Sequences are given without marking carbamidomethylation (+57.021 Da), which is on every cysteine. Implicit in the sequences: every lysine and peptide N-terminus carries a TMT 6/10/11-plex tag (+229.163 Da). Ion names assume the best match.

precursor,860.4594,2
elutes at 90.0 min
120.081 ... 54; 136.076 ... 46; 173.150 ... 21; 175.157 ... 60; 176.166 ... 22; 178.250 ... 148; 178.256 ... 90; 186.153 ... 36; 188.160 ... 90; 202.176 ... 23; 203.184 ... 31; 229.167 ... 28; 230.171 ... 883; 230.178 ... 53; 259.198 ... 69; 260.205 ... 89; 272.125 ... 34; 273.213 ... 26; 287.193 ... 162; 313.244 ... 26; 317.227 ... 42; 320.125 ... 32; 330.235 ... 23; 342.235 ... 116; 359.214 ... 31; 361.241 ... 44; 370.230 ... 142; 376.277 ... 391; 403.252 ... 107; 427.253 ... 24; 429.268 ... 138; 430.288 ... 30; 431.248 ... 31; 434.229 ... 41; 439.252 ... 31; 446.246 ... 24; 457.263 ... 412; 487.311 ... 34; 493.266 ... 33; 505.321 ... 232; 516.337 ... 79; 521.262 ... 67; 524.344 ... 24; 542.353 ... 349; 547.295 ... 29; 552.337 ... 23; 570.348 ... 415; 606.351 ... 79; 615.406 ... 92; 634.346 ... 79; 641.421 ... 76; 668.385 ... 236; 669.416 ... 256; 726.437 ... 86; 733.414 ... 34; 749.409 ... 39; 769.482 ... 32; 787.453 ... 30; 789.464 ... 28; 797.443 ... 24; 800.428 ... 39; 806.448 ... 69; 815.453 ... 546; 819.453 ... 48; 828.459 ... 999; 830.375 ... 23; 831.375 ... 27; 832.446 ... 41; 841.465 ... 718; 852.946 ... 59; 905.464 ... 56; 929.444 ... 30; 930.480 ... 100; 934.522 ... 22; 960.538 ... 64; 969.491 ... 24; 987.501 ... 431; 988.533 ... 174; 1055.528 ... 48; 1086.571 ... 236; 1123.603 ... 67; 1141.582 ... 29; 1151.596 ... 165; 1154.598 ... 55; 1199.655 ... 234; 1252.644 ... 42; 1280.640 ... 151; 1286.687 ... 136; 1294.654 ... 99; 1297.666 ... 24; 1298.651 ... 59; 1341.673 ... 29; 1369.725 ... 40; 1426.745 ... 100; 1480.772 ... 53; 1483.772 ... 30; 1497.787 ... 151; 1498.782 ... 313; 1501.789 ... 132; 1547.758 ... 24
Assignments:
y1 +K: 376.277
y2 +E: 505.321
y3 +Y: 668.385
y4 +F: 815.453
y5 +D: 930.480
y6 +G: 987.501
y7 +V: 1086.571
y8 +I: 1199.655
y9 +S: 1286.687
b1 +G: 287.193
b2 +M[Oxidation]: 434.229
b3 +S: 521.262
b4 +I: 634.346
b5 +V: 733.414
b7 +GD: 905.464
y2-H2O: 487.311
y4-H2O: 797.443
y6-H2O: 969.491
y10-CH4SO: 1369.725
b2-CH4SO: 370.230
b3-CH4SO: 457.263
b4-CH4SO: 570.348
b5-CH4SO: 669.416
b6-CH4SO: 726.437
b7-CH4SO: 841.465
b8-CH4SO: 988.533
b9-CH4SO: 1151.596
b10-CH4SO: 1280.640
a1: 259.198
a3: 493.266
a4: 606.351
precursor-CH4SO++: 828.459
internal VGD: 272.125
internal GDF: 320.125
F immonium: 120.081
Y immonium: 136.076
whole tag: 230.171
Best hit: GM[Oxidation]SIVGDFYEK
Reliability: 99%
Mods: oxidation on M2; Chemical formula: C72[13C]8H124N14[15N]2O23S; Theoretical neutral mass: 1718.8955 Da; Error: +5.1 ppm; Matched intensity: 67%; Precursor neutral mass: 1718.904 Da; Order not shown by the fragments: none

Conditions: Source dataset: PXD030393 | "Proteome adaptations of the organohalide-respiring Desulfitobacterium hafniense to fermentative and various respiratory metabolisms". The sample was sourced from Desulfitobacterium hafniense DCB-2. Sample details: strain: DCB-2; material: cells; extract: OFF-Gel peptide fraction; fraction: 02. enzyme=trypsin. These are HCD spectra acquired on Orbitrap Fusion Lumos.